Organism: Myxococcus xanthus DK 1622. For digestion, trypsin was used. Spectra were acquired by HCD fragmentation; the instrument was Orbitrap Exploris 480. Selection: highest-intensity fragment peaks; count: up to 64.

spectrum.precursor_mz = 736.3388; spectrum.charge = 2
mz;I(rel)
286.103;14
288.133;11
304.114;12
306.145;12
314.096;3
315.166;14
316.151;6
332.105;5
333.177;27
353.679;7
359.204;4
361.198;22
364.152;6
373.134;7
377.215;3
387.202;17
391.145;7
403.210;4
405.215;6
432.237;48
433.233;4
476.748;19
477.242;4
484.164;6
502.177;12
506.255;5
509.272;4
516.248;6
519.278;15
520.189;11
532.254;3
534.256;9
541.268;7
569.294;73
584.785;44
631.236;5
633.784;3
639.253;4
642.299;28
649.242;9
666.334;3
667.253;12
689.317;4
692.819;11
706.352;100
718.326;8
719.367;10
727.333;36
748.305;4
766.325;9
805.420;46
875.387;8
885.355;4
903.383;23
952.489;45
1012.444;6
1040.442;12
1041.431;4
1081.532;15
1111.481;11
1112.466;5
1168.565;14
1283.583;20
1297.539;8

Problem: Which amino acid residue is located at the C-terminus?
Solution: R, that is, arginine.

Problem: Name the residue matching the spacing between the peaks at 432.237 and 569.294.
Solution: gap=137.057; residue=histidine (H); residue mass=137.059

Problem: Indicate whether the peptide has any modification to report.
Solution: Negative.

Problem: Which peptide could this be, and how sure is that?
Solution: {"STDSEFVHHAWR": "99%"}

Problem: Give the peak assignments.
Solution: b3-H2O 286.103, b3 304.114, y2 361.198, int(SEF) 364.152, b4-H2O 373.134, b4 391.145, y6++ 403.210, y3 432.237, y7++ 476.748, b5-H2O 502.177, b5 520.189, y8++ 541.268, y4 569.294, y9++ 584.785, y10-NH3++ 633.784, y10++ 642.299, b6-H2O 649.242, b6 667.253, y11++ 692.819, y5 706.352, prec-H2O++ 727.333, b7 766.325, y6 805.420, a8 875.387, b8 903.383, y7 952.489, a9 1012.444, b9 1040.442, y8 1081.532, b10 1111.481, y9 1168.565, y10 1283.583

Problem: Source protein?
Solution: Alkyl hydroperoxide reductase C (ahpC, Q1DC07), residues 76 to 87.

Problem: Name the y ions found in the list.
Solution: y2, y3, y4, y5, y6, y7, y8, y9, y10 and y11.

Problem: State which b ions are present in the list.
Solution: b3, b4, b5, b6, b7, b8, b9 and b10.

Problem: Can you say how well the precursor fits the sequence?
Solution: Calculated m/z 736.3393 implies an error of -0.7 ppm.